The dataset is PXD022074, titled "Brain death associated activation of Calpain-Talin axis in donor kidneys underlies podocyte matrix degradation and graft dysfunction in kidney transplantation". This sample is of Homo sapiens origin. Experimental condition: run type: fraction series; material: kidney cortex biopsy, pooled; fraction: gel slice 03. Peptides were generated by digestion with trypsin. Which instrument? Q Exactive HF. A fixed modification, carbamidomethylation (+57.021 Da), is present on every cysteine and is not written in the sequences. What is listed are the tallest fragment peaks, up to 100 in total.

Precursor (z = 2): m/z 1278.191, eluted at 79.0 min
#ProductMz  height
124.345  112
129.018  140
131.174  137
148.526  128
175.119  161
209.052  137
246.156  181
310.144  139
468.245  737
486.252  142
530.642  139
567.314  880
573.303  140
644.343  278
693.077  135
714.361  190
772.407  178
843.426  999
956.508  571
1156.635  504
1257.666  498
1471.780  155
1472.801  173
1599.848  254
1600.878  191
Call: [+42.0106]-AGTLTVEELGATLTSLLAQAQAQAR 0.85
Elemental formula: C109H187N31O39
Share of listed intensity explained: 78%
Cleavages seen: 12 of 24
Protein's organism: Homo sapiens
Residues whose order the peaks leave open: A1-T5, V6-E7, G10-L13, S15-L16, L17-A18, Q21-Q23
Explained peaks: y1 = 175.119, y2 = 246.156, b5-H2O = 468.245, b5 = 486.252, b6-H2O = 567.314, y5 = 573.303, y6 = 644.343, b7 = 714.361, y7 = 772.407, b8 = 843.426, b9 = 956.508, y11 = 1156.635, y12 = 1257.666, b16 = 1599.848